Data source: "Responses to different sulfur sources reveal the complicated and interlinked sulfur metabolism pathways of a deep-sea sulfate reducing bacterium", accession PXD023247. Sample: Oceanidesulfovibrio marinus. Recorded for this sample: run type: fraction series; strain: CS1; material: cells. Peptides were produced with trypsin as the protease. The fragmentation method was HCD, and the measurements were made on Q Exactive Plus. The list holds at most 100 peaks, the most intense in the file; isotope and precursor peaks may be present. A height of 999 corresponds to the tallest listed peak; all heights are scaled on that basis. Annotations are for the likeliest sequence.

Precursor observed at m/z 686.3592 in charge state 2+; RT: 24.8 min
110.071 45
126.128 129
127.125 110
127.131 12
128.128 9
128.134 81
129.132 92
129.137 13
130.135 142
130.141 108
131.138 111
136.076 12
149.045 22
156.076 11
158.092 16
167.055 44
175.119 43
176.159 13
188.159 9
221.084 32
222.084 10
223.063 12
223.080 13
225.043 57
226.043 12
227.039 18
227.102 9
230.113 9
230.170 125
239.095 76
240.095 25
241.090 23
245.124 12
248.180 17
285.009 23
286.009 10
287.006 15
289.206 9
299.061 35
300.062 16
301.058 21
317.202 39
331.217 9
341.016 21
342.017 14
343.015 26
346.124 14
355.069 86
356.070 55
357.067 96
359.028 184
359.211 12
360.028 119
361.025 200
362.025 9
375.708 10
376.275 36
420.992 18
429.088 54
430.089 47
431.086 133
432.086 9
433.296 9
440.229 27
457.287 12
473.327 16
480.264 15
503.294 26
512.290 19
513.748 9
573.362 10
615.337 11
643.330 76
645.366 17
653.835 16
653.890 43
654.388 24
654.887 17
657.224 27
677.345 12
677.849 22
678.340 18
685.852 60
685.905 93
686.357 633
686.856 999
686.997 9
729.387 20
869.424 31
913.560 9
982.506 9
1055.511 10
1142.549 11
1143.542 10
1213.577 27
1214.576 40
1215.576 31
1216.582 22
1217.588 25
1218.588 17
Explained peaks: 175.119 y1, 503.294 y4, 729.387 y6, 1055.511 y8, 317.202 b1, 480.264 b2, 643.330 b3, 869.424 b5, 982.506 b6, 158.092 y1-NH3, 245.124 y2-NH3, 289.206 a1, 615.337 a3, 677.345 precursor-H2O++, 677.849 precursor-NH3++, 686.357 precursor++, 136.076 imm. Y, 230.170 whole tag, 126.128 tag reporter, 127.125 tag reporter, 127.131 tag reporter, 128.128 tag reporter, 128.134 tag reporter, 129.132 tag reporter, 129.137 tag reporter, 130.135 tag reporter, 130.141 tag reporter, 131.138 tag reporter, 686.856 precursor++ isotope
Possible sequences:
1. (+229.16)-SYYPELQSR: 90%
Chemical formula: C59[13C]4H95N14[15N]O19
Theoretical neutral mass: 1370.7033 Da
Matched intensity: 56%
Bond coverage: 6 of 8
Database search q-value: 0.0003
Observed mass: 1370.704 Da